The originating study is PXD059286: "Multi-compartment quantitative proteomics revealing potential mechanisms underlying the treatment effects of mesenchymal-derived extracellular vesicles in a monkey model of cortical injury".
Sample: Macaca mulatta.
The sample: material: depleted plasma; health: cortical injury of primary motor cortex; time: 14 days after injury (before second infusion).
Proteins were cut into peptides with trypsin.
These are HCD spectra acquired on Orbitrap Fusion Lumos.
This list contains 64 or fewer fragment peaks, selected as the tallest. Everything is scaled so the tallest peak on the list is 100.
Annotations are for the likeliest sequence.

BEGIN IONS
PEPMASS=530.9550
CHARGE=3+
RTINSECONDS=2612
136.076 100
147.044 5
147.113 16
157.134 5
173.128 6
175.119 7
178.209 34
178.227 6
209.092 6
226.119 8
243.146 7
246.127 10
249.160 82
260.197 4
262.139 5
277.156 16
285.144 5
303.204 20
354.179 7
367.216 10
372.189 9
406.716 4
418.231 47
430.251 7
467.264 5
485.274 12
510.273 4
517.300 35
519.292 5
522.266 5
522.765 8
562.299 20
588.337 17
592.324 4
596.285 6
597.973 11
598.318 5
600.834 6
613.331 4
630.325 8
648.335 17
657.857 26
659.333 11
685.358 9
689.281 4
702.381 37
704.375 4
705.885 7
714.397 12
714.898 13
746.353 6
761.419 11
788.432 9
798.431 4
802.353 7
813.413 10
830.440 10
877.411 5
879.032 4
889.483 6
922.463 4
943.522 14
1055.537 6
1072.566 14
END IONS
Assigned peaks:
m/z 136.076: immonium Y
m/z 147.113: y1
m/z 243.146: internal-NK
m/z 249.160: a2
m/z 277.156: b2
m/z 303.204: y3
m/z 354.179: internal-NKE-H2O
m/z 372.189: internal-NKE
m/z 418.231: y4
m/z 485.274: internal-LNKE
m/z 517.300: y5
m/z 519.292: b4
m/z 588.337: y6
m/z 592.324: y11-NH3^2
m/z 600.834: y11^2
m/z 630.325: b5-H2O
m/z 648.335: b5
m/z 657.857: y12^2
m/z 685.358: y7-NH3
m/z 702.381: y7
m/z 705.885: y13-NH3^2
m/z 714.397: y13^2
m/z 714.898: y13^2 isotope
m/z 761.419: b6
m/z 813.413: y8-NH3
m/z 830.440: y8
m/z 889.483: b7
m/z 943.522: y9
m/z 1055.537: y10-NH3
m/z 1072.566: y10
Best match: YLNKEIQNAVN(deam)GVK, probability 99%
Molecular formula: C70H115N19O23
Theoretical neutral mass: 1589.8413 Da
Share of listed intensity explained: 70%
Cleavages seen: 12 of 13
Protein: Clusterin (CLU, A0A5F7ZJ02)
Precursor neutral mass: 1589.843 Da